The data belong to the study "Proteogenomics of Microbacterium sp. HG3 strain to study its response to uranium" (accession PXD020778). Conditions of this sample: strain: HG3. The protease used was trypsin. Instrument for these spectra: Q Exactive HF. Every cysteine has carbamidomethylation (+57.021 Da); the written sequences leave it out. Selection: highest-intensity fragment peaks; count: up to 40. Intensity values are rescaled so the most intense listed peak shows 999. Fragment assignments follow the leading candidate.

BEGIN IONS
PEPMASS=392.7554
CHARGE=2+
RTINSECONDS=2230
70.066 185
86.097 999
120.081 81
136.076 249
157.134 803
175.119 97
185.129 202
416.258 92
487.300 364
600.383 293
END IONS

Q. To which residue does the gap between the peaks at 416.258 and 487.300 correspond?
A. The difference is 71.042, which corresponds to alanine (A), residue mass 71.037.

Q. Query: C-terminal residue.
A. Arginine, R.

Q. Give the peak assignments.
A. 175.119 is y1, 416.258 is y3, 487.300 is y4, 600.383 is y5, 185.129 is b2, 157.134 is a2, 86.097 is immonium L/I

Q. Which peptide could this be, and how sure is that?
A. ALIAQLR
Chance of being right: 98%

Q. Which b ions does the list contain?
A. b2.

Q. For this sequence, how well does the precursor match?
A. A theoretical m/z of 392.7556 puts the error at -0.5 ppm.

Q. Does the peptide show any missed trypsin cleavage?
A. It has none.

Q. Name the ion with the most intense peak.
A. m/z 86.097 is labelled immonium L/I, which refers to the immonium ion of leucine or isoleucine.